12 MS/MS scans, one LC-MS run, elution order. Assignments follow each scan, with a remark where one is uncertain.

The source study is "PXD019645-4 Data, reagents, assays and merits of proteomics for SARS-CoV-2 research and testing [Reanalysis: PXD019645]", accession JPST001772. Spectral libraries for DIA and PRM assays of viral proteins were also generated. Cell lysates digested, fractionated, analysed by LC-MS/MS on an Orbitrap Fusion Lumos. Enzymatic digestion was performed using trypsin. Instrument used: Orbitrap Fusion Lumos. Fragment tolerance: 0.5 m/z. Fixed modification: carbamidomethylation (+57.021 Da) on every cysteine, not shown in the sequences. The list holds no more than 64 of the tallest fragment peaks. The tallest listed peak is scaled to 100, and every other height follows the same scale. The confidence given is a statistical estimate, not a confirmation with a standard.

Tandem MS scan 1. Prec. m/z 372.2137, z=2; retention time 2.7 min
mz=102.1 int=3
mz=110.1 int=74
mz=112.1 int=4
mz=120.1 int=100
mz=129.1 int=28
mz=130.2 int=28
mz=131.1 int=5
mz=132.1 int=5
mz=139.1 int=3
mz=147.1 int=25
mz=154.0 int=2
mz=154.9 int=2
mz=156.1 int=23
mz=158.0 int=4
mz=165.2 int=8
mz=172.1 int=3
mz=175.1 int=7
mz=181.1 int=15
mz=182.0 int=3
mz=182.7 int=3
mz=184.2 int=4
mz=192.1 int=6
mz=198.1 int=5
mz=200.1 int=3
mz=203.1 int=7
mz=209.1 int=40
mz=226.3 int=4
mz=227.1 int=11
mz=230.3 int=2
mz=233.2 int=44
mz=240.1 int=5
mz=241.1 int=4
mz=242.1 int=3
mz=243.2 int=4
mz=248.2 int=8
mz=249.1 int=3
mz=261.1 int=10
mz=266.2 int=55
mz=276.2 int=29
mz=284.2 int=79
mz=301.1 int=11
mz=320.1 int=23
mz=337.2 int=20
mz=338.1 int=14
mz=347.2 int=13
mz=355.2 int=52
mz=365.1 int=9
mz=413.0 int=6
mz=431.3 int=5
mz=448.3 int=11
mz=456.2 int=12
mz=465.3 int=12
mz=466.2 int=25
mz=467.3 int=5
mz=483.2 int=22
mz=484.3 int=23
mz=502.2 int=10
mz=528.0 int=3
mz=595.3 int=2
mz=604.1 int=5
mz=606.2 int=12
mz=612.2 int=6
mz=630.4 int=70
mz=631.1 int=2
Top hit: no confident match

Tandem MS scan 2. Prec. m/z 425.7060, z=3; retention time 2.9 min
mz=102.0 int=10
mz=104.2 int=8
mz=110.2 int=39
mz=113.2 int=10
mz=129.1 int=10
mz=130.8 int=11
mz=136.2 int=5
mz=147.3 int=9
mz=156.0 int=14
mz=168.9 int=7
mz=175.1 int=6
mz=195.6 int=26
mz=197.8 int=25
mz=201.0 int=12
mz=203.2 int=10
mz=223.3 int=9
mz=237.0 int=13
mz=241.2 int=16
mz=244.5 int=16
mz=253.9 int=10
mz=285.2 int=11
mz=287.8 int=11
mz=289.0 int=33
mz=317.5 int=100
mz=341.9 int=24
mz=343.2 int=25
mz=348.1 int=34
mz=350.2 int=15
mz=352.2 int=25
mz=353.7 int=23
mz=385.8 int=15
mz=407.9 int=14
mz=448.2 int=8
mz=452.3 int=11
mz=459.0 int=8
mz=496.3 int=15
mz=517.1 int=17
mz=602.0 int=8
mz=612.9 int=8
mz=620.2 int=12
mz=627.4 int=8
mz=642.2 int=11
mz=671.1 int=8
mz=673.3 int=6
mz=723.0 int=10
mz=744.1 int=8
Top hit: unassigned

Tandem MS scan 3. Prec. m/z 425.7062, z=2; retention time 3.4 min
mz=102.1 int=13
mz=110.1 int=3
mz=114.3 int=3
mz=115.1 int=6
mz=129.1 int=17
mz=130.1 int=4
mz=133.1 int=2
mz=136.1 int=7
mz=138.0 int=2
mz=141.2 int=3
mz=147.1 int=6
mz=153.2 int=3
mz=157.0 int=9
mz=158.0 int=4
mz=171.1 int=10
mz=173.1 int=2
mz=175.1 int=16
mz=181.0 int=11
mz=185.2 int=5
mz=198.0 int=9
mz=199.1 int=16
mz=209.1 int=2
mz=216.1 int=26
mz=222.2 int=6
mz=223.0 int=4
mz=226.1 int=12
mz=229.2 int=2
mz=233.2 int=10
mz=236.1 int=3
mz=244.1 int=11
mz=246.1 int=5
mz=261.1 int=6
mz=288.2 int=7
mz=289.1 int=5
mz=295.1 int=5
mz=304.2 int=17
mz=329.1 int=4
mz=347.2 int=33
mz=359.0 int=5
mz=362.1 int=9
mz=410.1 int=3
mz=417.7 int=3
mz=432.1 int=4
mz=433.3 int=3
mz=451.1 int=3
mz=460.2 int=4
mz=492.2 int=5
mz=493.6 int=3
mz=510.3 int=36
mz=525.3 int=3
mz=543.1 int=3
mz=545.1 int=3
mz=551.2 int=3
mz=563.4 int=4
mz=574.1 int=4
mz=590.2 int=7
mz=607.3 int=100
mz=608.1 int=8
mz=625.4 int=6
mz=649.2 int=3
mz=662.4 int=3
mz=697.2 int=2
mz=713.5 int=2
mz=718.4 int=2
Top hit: NEPYTAR
ID confidence: 90%
Ion assignments: imm Y = 136.1, y1-H2O = 157.0, y1 = 175.1, a2 = 216.1, b2-H2O = 226.1, b2 = 244.1, y5^2 = 304.2, y3 = 347.2, y4 = 510.3, y5 = 607.3, y6-H2O = 718.4

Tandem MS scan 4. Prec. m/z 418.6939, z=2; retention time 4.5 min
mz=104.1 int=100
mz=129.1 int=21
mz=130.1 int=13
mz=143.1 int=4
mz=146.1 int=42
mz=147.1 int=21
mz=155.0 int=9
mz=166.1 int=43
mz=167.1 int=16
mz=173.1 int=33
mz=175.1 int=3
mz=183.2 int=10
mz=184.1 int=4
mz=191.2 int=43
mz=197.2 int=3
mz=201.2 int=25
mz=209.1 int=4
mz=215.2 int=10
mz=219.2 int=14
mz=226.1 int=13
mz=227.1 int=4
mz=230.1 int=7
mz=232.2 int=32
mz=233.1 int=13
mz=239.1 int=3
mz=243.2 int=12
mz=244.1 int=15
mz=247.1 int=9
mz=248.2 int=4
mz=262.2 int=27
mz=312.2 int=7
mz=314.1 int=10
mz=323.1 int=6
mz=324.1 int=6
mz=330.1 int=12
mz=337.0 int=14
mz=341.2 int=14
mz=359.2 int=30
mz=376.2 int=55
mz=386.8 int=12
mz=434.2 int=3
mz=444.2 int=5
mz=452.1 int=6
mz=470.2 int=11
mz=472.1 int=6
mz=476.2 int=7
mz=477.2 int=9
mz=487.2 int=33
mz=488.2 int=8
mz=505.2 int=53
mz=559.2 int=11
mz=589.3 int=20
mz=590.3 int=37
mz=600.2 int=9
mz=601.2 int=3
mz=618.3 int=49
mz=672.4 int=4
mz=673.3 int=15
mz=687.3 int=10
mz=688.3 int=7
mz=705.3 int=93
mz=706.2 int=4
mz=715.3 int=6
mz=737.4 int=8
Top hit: MSLENDK
ID confidence: 99%
Ion assignments: y1-H2O = 129.1, y1 = 147.1, a2 = 191.2, b2-H2O = 201.2, b2 = 219.2, y2-H2O or y4-H2O^2 = 244.1, y2 = 262.2, b3-H2O = 314.1, y3-NH3 = 359.2, y3 = 376.2, b4-NH3 = 444.2, y4 = 505.2, y5 = 618.3, b6-H2O = 672.4, b6-NH3 = 673.3, y6 = 705.3, y6 M+1 = 706.2

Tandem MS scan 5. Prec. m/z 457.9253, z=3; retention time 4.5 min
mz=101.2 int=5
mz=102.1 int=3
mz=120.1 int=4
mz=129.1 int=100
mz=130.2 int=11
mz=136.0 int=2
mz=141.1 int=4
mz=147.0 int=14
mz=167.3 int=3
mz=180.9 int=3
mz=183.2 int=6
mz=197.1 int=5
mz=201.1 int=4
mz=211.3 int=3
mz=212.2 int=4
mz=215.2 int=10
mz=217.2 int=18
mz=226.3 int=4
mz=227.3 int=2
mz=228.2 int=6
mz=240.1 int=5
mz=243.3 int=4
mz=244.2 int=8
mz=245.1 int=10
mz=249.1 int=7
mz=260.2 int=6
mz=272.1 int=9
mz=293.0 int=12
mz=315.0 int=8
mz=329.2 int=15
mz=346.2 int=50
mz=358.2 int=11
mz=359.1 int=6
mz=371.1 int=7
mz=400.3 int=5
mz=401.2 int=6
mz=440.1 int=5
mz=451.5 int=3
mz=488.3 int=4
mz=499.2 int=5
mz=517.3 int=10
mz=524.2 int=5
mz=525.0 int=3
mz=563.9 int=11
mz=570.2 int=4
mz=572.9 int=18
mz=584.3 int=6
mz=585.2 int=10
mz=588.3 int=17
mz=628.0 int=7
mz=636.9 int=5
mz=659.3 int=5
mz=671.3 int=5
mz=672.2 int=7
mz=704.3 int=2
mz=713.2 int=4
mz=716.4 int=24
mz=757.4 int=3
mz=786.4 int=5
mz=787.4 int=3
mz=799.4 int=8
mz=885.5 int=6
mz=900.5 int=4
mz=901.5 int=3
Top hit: VTSSRQELNPLK
ID confidence: 80%
Ion assignments: y1-H2O = 129.1, y1 = 147.0, b2 = 201.1, y5^2 = 293.0, y5 = 584.3, y11^2 = 636.9, b6 = 659.3

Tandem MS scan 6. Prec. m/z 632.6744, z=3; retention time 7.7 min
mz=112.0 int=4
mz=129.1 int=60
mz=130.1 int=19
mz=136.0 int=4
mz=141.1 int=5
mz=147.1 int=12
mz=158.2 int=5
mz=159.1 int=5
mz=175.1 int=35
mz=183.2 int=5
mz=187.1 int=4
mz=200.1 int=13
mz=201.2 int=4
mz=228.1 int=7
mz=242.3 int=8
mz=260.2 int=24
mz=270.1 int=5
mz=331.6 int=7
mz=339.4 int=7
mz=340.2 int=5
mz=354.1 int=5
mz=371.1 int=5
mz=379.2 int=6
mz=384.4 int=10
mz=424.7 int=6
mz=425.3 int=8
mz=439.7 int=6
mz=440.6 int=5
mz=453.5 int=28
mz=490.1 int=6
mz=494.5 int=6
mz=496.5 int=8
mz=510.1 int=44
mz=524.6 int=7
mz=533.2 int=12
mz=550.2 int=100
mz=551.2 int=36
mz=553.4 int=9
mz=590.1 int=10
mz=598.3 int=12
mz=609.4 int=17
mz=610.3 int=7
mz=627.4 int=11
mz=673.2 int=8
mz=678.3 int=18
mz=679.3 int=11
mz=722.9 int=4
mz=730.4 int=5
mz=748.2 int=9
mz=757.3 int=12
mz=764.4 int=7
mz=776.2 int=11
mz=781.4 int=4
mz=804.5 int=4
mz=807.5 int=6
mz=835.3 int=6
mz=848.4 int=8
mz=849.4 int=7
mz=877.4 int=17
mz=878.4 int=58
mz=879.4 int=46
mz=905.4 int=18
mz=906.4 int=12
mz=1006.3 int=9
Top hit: NIRPAGPGDLGGLKPYDR
ID confidence: 99%
Ion assignments: imm Y = 136.0, y1-NH3 = 158.2, y1 = 175.1, a2 = 200.1, b2 = 228.1, b9^2 = 439.7, y8^2 = 453.5, b10^2 = 496.5, y9^2 = 510.1, y4-NH3 = 533.2, y4 = 550.2, y4 M+1 = 551.2, b12^2 = 553.4, b6 = 609.4, b6 M+1 = 610.3, y5 = 678.3, y15^2 = 757.3, y7 = 848.4, b9 = 878.4, y8 = 905.4, y8 M+1 = 906.4

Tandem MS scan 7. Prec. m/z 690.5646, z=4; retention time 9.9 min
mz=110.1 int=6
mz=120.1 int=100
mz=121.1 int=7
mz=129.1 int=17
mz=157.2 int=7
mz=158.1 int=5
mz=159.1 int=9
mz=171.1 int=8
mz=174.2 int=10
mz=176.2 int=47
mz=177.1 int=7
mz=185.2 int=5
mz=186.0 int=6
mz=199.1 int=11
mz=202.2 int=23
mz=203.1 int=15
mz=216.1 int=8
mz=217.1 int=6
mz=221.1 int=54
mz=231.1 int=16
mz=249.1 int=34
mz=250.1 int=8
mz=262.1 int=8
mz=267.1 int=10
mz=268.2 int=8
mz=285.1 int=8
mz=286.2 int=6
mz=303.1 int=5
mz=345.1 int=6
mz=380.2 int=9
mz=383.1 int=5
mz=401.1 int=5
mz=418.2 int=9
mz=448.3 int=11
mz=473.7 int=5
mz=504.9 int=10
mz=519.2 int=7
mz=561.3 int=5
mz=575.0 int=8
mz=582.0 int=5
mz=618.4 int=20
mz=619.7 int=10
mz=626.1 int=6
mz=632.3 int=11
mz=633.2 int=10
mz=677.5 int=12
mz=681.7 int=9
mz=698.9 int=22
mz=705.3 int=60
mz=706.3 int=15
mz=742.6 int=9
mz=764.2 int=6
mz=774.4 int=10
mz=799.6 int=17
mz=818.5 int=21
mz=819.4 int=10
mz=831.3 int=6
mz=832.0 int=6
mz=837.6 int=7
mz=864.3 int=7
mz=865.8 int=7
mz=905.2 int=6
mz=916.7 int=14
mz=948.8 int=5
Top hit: FTNSDTPTSFNHM(ox)DSDKLSGLWSR
ID confidence: 99%
Ion assignments: imm H = 110.1, imm F = 120.1, y1-H2O = 157.2, imm W = 159.1, a2 = 221.1, b2-H2O = 231.1, b2 = 249.1, y2 = 262.1, b3-H2O = 345.1, y3 = 448.3, y4 = 561.3, y10^2 = 575.0, y5 = 618.4, y11^2 = 632.3, y18^3 = 698.9, y6 = 705.3, y6 M+1 = 706.3, y13^2 = 774.4, y7 = 818.5, y7 M+1 = 819.4, b8 = 864.3

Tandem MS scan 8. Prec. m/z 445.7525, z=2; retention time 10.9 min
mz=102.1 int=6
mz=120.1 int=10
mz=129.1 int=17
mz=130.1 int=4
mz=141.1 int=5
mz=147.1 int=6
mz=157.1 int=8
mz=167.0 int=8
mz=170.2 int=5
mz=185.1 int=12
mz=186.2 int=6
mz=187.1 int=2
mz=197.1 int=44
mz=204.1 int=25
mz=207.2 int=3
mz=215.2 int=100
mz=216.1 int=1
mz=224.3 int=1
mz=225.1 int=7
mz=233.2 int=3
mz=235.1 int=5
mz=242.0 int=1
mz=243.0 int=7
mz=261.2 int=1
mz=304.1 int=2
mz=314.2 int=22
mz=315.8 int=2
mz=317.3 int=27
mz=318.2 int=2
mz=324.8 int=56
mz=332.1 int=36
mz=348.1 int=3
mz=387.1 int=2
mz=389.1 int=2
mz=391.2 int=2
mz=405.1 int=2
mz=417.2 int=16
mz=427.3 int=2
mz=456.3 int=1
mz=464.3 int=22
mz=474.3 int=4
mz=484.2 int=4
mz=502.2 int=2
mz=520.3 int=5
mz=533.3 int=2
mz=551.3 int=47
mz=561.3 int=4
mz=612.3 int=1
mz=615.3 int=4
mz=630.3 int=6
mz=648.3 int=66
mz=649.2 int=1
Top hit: ELPSFLGK
ID confidence: 95%
Ion assignments: a1 = 102.1, imm F = 120.1, y1-H2O = 129.1, y1 = 147.1, y2 = 204.1, a2 = 215.2, b2-H2O = 225.1, b2 = 243.0, y3 = 317.3, y6^2 = 324.8, y4 = 464.3, y5 = 551.3, y6-H2O = 630.3, y6 = 648.3, y6 M+1 = 649.2

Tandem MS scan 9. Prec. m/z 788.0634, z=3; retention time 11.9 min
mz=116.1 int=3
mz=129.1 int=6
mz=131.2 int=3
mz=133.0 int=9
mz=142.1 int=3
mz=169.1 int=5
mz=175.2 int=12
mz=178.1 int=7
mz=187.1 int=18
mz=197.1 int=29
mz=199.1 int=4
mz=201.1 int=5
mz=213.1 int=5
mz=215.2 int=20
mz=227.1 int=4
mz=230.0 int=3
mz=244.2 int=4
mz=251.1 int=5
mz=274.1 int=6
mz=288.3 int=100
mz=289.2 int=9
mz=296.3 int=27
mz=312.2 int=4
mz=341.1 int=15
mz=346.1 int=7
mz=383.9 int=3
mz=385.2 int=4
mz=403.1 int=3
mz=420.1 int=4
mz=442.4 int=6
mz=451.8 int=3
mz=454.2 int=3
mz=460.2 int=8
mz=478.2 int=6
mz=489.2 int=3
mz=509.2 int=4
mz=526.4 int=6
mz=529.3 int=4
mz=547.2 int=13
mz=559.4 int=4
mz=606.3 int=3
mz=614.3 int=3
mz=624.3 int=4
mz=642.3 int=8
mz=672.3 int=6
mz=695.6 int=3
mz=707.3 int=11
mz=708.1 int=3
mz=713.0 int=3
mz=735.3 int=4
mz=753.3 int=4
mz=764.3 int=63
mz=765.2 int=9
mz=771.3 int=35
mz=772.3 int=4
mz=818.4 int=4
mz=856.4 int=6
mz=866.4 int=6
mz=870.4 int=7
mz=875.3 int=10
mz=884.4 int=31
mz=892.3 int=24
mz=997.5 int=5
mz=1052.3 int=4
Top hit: ITVPDKTSLELLCQGCSGDIR
ID confidence: 99%
Ion assignments: y1 = 175.2, a2 = 187.1, b2-H2O = 197.1, b2 = 215.2, y5^2 = 274.1, y2 = 288.3, b3-H2O = 296.3, y3-H2O = 385.2, y4 = 460.2, b9^2 = 478.2, b5 = 526.4, y5-H2O = 529.3, y5 = 547.2, y6 = 707.3, y6 M+1 = 708.1, y7 = 764.3, y7 M+1 = 765.2, y8-NH3 = 875.3, y8 = 892.3, y9 = 1052.3

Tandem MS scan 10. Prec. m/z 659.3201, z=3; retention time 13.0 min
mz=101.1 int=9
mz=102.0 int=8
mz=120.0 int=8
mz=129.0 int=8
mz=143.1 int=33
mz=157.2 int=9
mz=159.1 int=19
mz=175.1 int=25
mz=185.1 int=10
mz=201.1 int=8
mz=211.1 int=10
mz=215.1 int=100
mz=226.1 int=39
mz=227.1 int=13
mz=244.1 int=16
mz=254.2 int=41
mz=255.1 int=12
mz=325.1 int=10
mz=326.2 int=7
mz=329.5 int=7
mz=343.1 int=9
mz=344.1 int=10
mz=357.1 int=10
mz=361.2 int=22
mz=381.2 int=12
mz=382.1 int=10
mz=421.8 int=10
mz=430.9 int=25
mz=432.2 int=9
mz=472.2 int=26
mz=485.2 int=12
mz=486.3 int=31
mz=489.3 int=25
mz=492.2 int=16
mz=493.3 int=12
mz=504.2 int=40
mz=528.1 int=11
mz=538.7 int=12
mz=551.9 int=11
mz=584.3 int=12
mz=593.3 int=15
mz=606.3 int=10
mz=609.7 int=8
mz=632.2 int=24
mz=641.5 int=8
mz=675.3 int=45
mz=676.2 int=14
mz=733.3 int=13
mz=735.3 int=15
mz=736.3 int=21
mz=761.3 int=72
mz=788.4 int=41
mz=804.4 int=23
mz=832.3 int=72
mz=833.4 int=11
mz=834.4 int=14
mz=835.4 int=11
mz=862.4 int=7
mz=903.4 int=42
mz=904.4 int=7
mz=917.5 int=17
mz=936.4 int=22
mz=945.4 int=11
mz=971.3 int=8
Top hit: no reliable match

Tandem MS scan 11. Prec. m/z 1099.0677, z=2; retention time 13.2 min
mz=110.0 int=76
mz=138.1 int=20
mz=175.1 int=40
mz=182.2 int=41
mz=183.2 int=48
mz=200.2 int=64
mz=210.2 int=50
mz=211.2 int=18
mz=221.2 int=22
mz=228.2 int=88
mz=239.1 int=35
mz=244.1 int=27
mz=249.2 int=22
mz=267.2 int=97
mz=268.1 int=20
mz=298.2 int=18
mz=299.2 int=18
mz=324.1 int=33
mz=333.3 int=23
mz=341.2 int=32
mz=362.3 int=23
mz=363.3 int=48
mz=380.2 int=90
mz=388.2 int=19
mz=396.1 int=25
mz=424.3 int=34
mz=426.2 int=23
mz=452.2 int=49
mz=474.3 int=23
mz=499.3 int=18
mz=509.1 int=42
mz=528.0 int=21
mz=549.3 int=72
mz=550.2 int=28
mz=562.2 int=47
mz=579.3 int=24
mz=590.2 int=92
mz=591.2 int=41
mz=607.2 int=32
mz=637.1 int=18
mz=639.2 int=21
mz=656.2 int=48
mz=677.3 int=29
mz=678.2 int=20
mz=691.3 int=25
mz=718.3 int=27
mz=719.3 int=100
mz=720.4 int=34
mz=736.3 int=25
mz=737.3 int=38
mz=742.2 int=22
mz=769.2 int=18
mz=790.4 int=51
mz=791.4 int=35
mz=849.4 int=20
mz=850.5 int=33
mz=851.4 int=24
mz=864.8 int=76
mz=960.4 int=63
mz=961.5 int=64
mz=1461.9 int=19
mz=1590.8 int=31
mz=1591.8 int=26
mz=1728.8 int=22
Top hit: QVLEHEMEIQGLLQSVSTR
ID confidence: 99%
Ion assignments: imm H = 110.0, y1 = 175.1, a2 = 200.2, b2-H2O = 210.2, b2 = 228.2, b3-NH3 = 324.1, b3 = 341.2, y3 = 363.3, b4-H2O = 452.2, y5 = 549.3, y5 M+1 = 550.2, a5 = 579.3, b5-NH3 = 590.2, b5-NH3 M+1 = 591.2, b5 = 607.2, y6 = 677.3, b6-H2O = 718.3, b6-NH3 = 719.3, b6-NH3 M+1 = 720.4, b6 = 736.3, y7 = 790.4, b7-H2O = 849.4, b7-NH3 = 850.5, y15^2 = 864.8, y9 = 960.4, b17^2 = 961.5, y13 = 1461.9, y14 = 1590.8, y14 M+1 = 1591.8

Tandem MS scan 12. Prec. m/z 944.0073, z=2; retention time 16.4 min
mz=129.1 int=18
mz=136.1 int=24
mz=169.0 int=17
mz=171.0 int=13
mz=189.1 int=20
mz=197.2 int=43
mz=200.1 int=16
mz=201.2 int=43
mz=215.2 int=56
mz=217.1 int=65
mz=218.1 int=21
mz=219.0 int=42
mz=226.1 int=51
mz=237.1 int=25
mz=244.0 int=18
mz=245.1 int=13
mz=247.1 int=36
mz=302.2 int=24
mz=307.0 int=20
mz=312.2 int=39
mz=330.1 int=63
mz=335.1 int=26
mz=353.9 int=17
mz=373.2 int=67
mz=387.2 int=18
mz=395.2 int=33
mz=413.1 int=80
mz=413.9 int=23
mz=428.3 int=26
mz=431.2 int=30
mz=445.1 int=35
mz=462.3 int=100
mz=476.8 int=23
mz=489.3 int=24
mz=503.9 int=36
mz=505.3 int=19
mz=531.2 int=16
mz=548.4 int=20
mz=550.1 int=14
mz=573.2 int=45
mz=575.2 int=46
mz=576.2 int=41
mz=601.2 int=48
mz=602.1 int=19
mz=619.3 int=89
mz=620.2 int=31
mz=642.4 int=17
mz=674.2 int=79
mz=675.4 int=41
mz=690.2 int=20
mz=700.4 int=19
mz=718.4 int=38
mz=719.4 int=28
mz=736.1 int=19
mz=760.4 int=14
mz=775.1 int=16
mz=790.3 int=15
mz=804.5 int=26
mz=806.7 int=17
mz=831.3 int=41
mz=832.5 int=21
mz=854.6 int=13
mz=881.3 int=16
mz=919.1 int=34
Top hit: no reliable match